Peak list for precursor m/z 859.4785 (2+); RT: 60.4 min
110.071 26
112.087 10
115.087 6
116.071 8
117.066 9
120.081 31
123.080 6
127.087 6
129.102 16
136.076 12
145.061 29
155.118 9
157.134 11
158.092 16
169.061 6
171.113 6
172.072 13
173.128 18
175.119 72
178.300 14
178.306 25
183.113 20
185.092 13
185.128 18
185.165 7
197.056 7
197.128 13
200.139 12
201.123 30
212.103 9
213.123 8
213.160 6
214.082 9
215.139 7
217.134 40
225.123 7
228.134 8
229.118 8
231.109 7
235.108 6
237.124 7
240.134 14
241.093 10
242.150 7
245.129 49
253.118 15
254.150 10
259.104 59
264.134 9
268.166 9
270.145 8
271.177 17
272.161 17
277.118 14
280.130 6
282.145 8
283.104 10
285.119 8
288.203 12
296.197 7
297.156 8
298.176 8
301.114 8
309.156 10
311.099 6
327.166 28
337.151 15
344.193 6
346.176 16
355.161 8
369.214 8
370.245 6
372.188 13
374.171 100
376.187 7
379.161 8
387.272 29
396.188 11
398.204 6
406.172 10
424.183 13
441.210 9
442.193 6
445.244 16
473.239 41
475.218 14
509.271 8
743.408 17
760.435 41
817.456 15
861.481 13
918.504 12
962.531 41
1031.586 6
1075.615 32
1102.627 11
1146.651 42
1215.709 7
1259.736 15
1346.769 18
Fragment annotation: 175.119 [y1+], 288.203 [y2+], 387.272 [y3+], 760.435 [y6+], 861.481 [y7+], 962.531 [y8+], 1075.615 [y9+], 1146.651 [y10+], 1259.736 [y11+], 1346.769 [y12+], 145.061 [b2+], 259.104 [b3+], 372.188 [b4+], 158.092 [y1-NH3+], 271.177 [y2-NH3+], 370.245 [y3-NH3+], 743.408 [y6-NH3+], 241.093 [b3-H2O+], 355.161 [b4-NH3+], 441.210 [b5-H2O+], 442.193 [b5-NH3+], 117.066 [a2+], 231.109 [a3+], 344.193 [a4+], 254.150 [internal SLA-H2O], 272.161 [internal SLA], 346.176 [internal TPF], 374.171 [internal PFE], 376.187 [internal FEV], 473.239 [internal PFEV], 475.218 [internal TPFE], 112.087 [imm. R-NH3], 120.081 [imm. F]
Peptide: SGNLSLALTTPFEVLR
Assignment confidence: very strong
Competing matches: none
Mods: none | Molecular formula: C77H128N20O24 | Monoisotopic mass: 1716.9410 Da | Mass error: +0.8 ppm | Intensity explained: 49% | Cleavages seen: 12 of 15 | Residues the ladder does not order: S1-G2, P11-E13

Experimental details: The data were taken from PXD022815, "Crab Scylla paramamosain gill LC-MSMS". Source species: Scylla paramamosain. Digest: trypsin. MS instrument: Orbitrap Fusion Lumos | fragmentation: HCD.